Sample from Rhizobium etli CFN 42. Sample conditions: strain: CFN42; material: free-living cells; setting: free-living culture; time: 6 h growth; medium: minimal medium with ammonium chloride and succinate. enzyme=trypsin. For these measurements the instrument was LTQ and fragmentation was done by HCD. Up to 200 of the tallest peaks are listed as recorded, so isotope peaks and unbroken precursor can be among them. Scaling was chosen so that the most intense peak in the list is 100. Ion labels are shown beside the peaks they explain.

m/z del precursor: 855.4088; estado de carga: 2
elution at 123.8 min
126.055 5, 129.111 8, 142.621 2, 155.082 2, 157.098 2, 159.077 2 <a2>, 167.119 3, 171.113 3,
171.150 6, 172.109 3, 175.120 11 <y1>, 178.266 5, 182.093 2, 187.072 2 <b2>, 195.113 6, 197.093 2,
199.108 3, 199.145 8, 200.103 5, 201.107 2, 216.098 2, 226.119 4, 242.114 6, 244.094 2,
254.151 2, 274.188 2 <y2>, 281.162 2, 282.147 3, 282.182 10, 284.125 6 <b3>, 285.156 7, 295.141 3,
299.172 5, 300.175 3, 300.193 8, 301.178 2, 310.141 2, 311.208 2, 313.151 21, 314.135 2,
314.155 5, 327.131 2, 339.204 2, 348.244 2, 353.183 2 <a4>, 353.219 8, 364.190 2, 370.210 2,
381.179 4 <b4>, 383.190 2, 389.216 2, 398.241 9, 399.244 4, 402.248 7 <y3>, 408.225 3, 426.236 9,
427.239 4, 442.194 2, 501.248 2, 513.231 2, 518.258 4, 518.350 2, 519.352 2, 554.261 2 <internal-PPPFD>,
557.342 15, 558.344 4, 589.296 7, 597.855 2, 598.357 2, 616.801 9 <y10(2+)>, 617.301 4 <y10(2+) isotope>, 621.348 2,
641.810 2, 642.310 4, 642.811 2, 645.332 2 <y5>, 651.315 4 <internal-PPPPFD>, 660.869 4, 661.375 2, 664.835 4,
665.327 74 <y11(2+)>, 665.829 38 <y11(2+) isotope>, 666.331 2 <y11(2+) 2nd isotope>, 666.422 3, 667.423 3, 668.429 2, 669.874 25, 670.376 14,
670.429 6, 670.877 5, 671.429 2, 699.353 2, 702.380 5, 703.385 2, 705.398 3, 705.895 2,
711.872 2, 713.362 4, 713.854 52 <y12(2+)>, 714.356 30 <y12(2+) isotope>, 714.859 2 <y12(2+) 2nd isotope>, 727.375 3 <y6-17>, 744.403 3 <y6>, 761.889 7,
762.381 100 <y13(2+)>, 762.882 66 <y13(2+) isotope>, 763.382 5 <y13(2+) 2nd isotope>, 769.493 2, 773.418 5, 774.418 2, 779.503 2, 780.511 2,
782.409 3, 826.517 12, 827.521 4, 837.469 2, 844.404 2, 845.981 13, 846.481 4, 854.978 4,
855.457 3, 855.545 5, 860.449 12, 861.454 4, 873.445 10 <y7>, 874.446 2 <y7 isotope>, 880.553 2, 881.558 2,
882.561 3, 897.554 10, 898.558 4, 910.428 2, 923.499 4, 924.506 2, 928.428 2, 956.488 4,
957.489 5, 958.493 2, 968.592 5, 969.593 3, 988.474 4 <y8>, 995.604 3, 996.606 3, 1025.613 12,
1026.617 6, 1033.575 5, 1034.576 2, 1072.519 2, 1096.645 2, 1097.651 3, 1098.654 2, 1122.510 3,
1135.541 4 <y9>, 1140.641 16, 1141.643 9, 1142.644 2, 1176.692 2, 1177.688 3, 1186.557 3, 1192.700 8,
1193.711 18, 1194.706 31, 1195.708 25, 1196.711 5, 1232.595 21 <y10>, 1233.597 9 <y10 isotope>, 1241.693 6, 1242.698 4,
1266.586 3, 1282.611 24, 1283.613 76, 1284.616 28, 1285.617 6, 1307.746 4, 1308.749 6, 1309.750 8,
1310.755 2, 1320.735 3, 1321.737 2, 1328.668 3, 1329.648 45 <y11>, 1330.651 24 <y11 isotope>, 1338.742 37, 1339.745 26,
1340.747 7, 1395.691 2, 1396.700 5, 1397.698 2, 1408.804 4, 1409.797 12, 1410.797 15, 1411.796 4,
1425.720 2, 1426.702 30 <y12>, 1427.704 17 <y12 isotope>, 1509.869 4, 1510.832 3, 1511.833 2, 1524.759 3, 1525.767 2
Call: DAPPPPFDQ[+0.9840]VQDQVR (confidence 0.99)
Chemical formula: C75H112N20O26 | Precursor mass error: -1.5 ppm | Matched intensity: 38% | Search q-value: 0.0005 | From protein: Parvulin-like PPIase (ppiD2, Q2K3R8) | Location: 227-241 | Neutral mass: 1708.803 Da | Residues whose order the peaks leave open: D1-A2, Q11-D12